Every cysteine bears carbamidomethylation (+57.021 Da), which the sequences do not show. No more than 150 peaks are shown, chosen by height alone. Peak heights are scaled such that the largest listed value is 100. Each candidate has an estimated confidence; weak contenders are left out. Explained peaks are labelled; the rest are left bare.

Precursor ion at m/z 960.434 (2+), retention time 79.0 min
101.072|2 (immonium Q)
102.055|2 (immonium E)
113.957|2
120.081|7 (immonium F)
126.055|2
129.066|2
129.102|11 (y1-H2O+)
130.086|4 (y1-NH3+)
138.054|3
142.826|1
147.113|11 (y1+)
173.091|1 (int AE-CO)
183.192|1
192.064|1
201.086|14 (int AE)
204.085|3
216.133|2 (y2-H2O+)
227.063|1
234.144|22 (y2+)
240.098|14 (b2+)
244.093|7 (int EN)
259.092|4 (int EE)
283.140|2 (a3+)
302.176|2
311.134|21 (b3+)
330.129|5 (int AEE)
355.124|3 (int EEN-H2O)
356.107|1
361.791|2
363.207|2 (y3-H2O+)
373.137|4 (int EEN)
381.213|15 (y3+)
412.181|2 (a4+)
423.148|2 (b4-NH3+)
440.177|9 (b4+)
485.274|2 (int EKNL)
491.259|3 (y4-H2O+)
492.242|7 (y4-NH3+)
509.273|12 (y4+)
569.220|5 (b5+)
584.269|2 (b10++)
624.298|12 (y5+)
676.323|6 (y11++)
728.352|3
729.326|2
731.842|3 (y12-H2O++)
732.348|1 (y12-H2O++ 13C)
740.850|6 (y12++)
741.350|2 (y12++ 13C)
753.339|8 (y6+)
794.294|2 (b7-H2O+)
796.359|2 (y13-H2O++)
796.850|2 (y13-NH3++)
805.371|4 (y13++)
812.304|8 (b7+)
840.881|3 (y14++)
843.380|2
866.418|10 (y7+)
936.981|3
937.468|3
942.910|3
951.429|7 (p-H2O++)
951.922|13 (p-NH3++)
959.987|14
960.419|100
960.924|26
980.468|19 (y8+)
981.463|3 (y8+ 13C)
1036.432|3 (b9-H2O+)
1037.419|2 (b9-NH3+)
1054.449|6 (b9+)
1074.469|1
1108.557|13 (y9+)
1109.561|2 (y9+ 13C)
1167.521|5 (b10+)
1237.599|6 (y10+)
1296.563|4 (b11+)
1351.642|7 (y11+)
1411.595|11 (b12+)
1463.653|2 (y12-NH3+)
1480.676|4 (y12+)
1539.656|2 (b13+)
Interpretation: (-17.03)-QQAEENEKNLEDQFSK (0.99)
Mods: cyclisation to pyroglutamate on the N-terminus
Calculated monoisotopic mass: 1918.8545 Da
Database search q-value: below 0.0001
Taxon: Mus musculus
Neutral mass: 1918.853 Da

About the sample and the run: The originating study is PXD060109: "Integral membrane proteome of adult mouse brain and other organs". Sample: Mus musculus. Recorded for this sample: genotype: wild type; material: spleen; extract: integral membrane fraction (carbonate-extracted); time: adult. Digestion was done with trypsin.